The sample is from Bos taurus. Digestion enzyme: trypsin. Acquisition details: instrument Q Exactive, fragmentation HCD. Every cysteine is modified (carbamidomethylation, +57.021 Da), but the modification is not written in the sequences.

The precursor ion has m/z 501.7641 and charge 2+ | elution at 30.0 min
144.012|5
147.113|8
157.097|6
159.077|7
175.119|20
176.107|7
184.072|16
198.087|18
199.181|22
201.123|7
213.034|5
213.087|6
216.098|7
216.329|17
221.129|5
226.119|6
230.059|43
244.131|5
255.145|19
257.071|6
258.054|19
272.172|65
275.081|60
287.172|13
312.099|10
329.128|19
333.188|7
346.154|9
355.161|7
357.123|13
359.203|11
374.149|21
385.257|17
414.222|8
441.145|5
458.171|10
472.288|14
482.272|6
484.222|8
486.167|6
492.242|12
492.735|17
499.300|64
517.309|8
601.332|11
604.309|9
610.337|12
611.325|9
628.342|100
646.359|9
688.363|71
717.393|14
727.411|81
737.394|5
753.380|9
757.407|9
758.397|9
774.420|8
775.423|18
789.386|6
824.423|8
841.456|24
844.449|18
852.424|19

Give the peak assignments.
m/z 175.119: y1 +R
m/z 272.172: y2 +P
m/z 359.203: y3 +S
m/z 472.288: y4 +L
m/z 601.332: y5 +E
m/z 688.363: y6 +S
m/z 844.449: y8 +GV
m/z 159.077: b2 +AS
m/z 216.098: b3 +G
m/z 255.145: y2-NH3
m/z 198.087: b3-H2O
m/z 226.119: int SGV-H2O
m/z 244.131: int SGV

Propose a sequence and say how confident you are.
{"ASGVSELSPR": "99%"}
Apparently also in the isolation window: CNVENLPR (2+), giving b2 275.081, b3 374.149, y3 385.257, y4 499.300, y5 628.342, y6 727.411, y7 841.456